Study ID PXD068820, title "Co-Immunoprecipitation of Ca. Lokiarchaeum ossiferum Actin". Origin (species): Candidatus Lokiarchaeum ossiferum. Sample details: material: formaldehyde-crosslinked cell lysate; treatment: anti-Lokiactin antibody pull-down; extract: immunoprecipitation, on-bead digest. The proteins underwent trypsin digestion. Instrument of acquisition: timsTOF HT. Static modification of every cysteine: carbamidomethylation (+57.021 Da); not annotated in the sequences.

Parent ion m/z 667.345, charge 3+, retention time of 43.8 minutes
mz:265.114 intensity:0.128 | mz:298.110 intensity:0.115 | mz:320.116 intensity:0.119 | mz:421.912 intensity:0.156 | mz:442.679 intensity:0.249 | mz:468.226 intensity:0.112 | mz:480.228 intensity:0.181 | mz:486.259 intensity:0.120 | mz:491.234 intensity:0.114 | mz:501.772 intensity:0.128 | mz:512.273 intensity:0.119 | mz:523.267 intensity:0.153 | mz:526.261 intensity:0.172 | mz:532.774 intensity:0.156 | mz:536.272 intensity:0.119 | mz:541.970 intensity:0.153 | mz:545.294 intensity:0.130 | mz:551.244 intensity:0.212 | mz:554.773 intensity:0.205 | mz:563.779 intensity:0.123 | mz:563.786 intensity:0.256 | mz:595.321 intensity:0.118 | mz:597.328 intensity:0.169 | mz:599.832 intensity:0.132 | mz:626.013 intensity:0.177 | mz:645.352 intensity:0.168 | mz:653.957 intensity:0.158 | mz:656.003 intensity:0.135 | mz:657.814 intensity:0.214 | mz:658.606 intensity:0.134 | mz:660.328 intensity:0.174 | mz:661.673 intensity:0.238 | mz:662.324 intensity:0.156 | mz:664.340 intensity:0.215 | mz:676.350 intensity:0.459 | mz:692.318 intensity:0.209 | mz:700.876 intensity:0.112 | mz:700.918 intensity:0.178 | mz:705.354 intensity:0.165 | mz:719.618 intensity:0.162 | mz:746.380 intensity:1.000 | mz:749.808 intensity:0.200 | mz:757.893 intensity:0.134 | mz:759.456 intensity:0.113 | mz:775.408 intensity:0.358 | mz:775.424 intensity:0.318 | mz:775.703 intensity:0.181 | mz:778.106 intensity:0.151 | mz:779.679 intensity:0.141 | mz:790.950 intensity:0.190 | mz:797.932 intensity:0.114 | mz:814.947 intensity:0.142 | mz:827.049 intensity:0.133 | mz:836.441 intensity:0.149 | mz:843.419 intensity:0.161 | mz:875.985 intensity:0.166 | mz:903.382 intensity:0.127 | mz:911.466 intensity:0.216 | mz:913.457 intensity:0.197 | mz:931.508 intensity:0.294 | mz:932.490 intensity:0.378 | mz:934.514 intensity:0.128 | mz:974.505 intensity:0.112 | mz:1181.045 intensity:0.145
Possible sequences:
1. LRVEDSPNSAGVVCDIIR (90%)
Mods: only the fixed ones
Matched intensity: 23%
Protein: Myo-inositol-1-phosphate synthase GAPDH-like domain-containing protein (NEF87_002820, A0ABY6HSZ8)
Location: 332-349
Organism: Candidatus Lokiarchaeum
Stretches of unproven order: L1-N8, C14-I17
Labelled peaks: 491.23 (b(9)-17^2); 501.77 (y(9)^2); 526.26 (b(10)-18^2); 545.29 (y(10)^2); 554.77 (b(11)-18^2); 563.78 (b(11)^2); 595.32 (b(5)-18); 661.67 (prec-17^3); 676.35 (y(5)); 775.41 (y(6)); 911.47 (b(8)); 913.46 (b(17)^2); 931.51 (y(8))